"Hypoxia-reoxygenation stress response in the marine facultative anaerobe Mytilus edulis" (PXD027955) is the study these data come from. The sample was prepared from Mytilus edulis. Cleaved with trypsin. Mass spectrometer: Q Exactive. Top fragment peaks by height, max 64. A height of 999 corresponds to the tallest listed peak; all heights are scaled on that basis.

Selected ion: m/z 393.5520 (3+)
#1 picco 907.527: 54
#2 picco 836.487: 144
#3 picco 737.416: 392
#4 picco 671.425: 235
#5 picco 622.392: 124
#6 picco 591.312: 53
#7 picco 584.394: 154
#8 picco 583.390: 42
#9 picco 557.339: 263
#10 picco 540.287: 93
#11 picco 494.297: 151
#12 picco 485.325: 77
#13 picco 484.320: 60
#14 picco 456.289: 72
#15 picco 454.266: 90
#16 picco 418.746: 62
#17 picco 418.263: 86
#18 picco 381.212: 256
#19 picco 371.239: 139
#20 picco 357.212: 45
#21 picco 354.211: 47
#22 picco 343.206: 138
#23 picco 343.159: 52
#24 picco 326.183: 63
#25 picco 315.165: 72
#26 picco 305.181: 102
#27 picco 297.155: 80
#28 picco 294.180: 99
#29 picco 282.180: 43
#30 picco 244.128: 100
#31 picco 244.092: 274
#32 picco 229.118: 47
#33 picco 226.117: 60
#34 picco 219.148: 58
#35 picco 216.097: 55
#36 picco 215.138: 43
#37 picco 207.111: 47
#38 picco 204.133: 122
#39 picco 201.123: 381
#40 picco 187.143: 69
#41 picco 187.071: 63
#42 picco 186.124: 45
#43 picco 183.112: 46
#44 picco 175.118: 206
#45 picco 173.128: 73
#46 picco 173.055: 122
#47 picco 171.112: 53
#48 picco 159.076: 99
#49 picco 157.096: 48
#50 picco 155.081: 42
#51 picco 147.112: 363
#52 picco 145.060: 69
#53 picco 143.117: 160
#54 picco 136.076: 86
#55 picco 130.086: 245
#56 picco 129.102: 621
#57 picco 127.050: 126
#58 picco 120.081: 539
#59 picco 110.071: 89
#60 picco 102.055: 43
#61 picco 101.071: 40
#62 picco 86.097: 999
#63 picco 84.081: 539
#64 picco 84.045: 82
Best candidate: VGDAVDKISFK
Match probability: 99%
Modified residues: none
Molecular formula: C53H87N13O17
Calculated mass: 1177.6343 Da
Bond coverage: 10 of 10
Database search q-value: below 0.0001
Order not fixed by the main ion series: none
Marked peaks: 84.081 = K-NH3 immonium, 86.097 = L/I immonium, 120.081 = F immonium, 129.102 = a_2, 130.086 = y_1-NH3, 143.117 = int. AV-CO, 145.060 = int. GD-CO, 147.112 = y_1, 157.096 = b_2, 159.076 = int. DA-CO, 171.112 = int. AV, 173.055 = int. GD, 173.128 = int. IS-CO, 183.112 = int. IS-H2O, 187.071 = int. DA, 201.123 = int. IS, 244.092 = int. GDA, 244.128 = a_3, 294.180 = y_2, 315.165 = a_4, 343.159 = b_4, 357.212 = int. DKI, 381.212 = y_3, 418.746 = y_7²⁺, 454.266 = y_8²⁺, 494.297 = y_4, 540.287 = y_10²⁺, 622.392 = y_5, 737.416 = y_6, 836.487 = y_7, 907.527 = y_8